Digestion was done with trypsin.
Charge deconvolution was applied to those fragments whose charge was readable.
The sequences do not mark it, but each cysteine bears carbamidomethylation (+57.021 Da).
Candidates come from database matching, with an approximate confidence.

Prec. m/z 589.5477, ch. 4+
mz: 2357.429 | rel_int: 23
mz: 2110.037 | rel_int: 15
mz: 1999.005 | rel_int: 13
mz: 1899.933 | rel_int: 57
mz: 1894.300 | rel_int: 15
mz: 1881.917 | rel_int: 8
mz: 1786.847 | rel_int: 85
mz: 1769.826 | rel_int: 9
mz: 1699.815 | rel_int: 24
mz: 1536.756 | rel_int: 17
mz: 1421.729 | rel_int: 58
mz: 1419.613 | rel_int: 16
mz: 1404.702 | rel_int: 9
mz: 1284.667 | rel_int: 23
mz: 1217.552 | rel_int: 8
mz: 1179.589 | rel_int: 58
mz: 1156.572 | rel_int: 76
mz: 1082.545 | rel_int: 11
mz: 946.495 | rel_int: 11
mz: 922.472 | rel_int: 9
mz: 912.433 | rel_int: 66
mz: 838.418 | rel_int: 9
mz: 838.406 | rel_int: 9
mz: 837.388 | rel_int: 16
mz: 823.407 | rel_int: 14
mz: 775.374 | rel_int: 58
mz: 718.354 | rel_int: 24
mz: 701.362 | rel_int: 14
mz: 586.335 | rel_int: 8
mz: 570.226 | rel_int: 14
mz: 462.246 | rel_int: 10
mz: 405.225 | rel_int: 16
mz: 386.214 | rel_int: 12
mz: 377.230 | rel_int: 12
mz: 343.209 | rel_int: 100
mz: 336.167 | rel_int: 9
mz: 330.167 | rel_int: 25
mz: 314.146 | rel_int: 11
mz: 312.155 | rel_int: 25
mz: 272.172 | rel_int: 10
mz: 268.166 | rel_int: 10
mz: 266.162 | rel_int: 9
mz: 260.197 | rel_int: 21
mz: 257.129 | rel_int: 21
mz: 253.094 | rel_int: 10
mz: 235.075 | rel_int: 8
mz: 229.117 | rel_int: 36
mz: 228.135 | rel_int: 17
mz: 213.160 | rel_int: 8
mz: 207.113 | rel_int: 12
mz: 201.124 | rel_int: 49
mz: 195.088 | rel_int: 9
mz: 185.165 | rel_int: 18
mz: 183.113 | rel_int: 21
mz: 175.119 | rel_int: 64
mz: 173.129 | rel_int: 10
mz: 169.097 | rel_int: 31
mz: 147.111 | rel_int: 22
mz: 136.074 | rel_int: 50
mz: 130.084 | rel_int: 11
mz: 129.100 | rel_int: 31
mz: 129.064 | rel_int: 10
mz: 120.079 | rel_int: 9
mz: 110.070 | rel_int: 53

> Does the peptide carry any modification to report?
Nope.

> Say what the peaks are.
- y1 +R, 175.119
- y9, 1156.572
- y10 +K, 1284.667
- y11 +H, 1421.729
- y12 +D, 1536.756
- y13 +Y, 1699.815
- y14 +S, 1786.847
- y15 +L, 1899.933
- y16 +V, 1999.005
- b2 +GA, 129.064
- b3 +V, 228.135
- y11-NH3, 1404.702
- y14-NH3, 1769.826
- y15-H2O, 1881.917
- y17-H2O, 2110.037
- immonium H, 110.070
- immonium Y, 136.074

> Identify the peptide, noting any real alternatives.
GAVEVLSYDHKPNNEEELRR
Confidence: 0.99
Could also be: none

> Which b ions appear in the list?
b2 and b3.

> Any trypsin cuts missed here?
1 altogether: after R19.

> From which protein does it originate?
protein-serine/threonine phosphatase (SFRICE_020230, A0A2H1V6I6, Spodoptera frugiperda), residues 178 to 197 (other genes whose proteins hold it: 1).

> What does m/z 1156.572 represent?
The ion y9 gives the peak at m/z 1156.572; it corresponds to the last 9 residues (PNNEEELRR), charge 1+.